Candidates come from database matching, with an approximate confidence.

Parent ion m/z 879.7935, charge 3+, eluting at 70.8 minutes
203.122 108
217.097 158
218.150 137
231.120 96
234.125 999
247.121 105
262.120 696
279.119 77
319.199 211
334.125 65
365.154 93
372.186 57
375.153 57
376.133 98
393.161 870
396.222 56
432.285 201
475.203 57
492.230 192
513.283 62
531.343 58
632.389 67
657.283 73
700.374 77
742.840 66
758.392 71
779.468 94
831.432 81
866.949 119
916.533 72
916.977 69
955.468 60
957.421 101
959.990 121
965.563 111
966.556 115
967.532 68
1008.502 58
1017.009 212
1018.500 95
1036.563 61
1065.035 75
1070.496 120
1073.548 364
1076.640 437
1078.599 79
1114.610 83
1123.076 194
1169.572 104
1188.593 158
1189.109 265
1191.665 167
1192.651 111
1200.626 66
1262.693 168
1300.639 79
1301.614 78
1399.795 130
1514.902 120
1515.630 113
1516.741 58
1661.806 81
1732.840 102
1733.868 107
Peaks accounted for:
218.150 y_2
319.199 y_3
432.285 y_4
531.343 y_5
632.389 y_6
779.468 y_7
1076.640 y_10
1191.665 y_11
1262.693 y_12
700.374 y_13 2+
831.432 y_15 2+
866.949 y_16 2+
959.990 y_18 2+
1017.009 y_19 2+
1073.548 y_20 2+
1123.076 y_21 2+
262.120 b_2
393.161 b_3
492.230 b_4
1008.502 y_19-NH3 2+
1065.035 y_20-NH3 2+
375.153 b_3-H2O
376.133 b_3-NH3
475.203 b_4-NH3
234.125 a_2
279.119 FM internal
372.186 NSVA internal
First choice: NFMVINSVAFDHADPSIFTVLTAK, 99%
PTMs: none; Formula: C121H185N29O35S; Intensity explained: 63%; Bond coverage: 17 of 23; Organism: Homo sapiens; Observed mass: 2636.359 Da; Order not fixed by the main ion series: N1-F2, S7-V8, F10-D11, P15-I17, A23-K24

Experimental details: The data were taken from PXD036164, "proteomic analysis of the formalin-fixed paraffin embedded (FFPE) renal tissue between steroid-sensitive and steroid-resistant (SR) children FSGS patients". Sample organism: Homo sapiens. Experimental condition: material: kidney biopsy, formalin-fixed paraffin-embedded; clinical group: focal segmental glomerulosclerosis (children). Peptides were generated by digestion with trypsin. Acquisition details: instrument Q Exactive HF, fragmentation HCD.